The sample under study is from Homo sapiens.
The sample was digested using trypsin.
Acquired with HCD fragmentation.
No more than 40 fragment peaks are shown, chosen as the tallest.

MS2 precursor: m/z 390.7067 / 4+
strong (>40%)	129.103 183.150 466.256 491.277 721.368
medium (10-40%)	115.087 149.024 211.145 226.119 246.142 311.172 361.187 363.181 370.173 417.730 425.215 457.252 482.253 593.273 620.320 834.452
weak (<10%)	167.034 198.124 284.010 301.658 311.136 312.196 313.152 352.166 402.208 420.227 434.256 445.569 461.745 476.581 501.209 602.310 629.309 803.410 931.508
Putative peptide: PQSGMKPLTEGMRK
Confidence: secure, 99%
Runners-up: none close
PTMs: none | Calculated monoisotopic mass: 1558.7960 Da | Precursor error: +1.1 ppm | Explained intensity: 80% | Source protein: Diphthine methyltransferase (DPH7, Q9BTV6) | Location: 392-405 | Organism: Homo sapiens | Precursor neutral mass: 1558.798 Da | Residues whose order the peaks leave open: P1-Q2, M12-K14
Explained peaks:
| m/z | ion |
|---|---|
| 434.26 | y3 |
| 491.28 | y4 |
| 246.14 | y4++ |
| 620.32 | y5 |
| 721.37 | y6 |
| 361.19 | y6++ |
| 834.45 | y7 |
| 417.73 | y7++ |
| 931.51 | y8 |
| 466.26 | y8++ |
| 311.17 | y8+++ |
| 445.57 | y12+++ |
| 226.12 | b2 |
| 313.15 | b3 |
| 370.17 | b4 |
| 501.21 | b5 |
| 629.31 | b6 |
| 420.23 | b8++ |
| 129.10 | y1-H2O |
| 602.31 | y5-H2O |
| 301.66 | y5-H2O++ |
| 457.25 | y8-H2O++ |
| 352.17 | b4-H2O |
| 461.75 | b9-H2O++ |
| 198.12 | a2 |
| 183.15 | internal PL-CO |
| 211.15 | internal PL |